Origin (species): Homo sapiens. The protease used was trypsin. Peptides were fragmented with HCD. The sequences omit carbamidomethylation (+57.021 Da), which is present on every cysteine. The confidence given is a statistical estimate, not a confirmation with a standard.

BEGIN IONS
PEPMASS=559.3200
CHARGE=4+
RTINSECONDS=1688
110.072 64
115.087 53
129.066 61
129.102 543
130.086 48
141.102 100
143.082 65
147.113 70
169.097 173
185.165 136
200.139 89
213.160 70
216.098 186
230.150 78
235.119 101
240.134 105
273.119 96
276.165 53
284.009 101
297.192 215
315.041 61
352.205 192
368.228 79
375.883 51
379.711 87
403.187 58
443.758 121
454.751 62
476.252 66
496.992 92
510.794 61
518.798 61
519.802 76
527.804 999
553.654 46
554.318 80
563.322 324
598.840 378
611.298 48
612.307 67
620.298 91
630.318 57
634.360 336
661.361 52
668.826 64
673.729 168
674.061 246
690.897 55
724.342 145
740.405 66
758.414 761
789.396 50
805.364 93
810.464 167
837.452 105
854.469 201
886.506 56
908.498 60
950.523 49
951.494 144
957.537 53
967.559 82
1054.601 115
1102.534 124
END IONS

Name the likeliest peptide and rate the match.
TNGLTKPAALAAAPAKPGGAGGSKK
Estimated confidence: 99%

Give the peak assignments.
115.087 int. AA-CO
129.066 int. GA
129.102 y1-H2O
130.086 y1-NH3
141.102 int. PA-CO
143.082 int. AA
147.113 y1
169.097 int. PA
200.139 int. AK
216.098 b2
230.150 int. TK
240.134 int. PAA
273.119 b3
297.192 int. KPA
352.205 y12+++
368.228 int. KPAA
375.883 y13+++
379.711 y9++
443.758 y10++
510.794 b11-H2O++
518.798 y12-H2O++
519.802 b11++
527.804 y12++
554.318 y13-H2O++
563.322 y13++
598.840 y14++
634.360 y15++
661.361 y8
673.729 y23+++
674.061 y23+++ 13C
690.897 y16++
740.405 y9-H2O
758.414 y9
810.464 y19++
837.452 b9-NH3
854.469 b9
886.506 y10
908.498 b21++
950.523 b10-NH3
957.537 y11
967.559 b10
1054.601 y12

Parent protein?
Cullin-4A (CUL4A, Q13619), residues 18 to 42.

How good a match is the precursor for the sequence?
The calculated m/z equals 559.3208; accordingly, the error equals -1.5 ppm.